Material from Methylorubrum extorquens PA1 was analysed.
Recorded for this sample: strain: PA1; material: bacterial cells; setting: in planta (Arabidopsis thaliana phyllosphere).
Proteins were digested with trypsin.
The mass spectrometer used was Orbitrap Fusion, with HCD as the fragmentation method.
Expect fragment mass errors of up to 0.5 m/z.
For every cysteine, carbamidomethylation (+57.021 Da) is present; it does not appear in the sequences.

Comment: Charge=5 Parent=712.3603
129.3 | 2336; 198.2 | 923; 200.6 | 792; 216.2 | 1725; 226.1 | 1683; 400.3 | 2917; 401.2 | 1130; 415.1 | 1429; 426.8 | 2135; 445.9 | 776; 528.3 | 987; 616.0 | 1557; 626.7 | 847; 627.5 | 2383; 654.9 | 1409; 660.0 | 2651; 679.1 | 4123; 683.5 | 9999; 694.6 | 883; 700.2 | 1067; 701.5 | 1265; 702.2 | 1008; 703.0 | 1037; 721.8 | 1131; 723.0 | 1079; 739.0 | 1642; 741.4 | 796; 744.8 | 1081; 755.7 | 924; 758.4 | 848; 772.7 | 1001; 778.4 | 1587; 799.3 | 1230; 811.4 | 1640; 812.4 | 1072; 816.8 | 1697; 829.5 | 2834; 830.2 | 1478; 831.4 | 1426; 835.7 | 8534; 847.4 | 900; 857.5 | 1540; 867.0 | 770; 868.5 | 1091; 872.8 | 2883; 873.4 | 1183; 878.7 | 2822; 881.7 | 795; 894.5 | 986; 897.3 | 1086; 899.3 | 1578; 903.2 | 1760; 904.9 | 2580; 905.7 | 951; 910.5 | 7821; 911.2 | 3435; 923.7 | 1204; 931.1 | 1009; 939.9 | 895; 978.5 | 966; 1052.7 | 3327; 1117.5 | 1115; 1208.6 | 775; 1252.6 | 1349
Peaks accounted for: {"y24+++": 835.7, "y26+++": 910.5, "y20++": 1052.7, "y3": 400.3, "b8": 829.5, "y5": 627.5, "y7++": 426.8, "b27+++": 903.2, "b2": 216.2, "y23+++": 816.8, "b8-H2O": 811.4, "y17+++": 616.0, "b17++": 857.5, "y24++": 1252.6, "y8": 923.7, "b8-H2O isotope": 812.4, "y4": 528.3, "y6": 755.7, "b2-H2O": 198.2, "b7": 758.4, "b7-NH3": 741.4, "y3++": 200.6, "b12-NH3": 1208.6}
Possible peptides:
  SKTPETNAPQGNTQSGDGKDTARPVPAPQVQPQR [very strong, 99%]
Monoisotopic mass: 3556.7618 Da
Error: +0.9 ppm
Explained intensity: 42%
Organism: Methylorubrum extorquens
Residues whose order the peaks leave open: S1-K2, T3-N7, P9-Q10, N12-Q14, S15-D17, G18-P26, P32-R34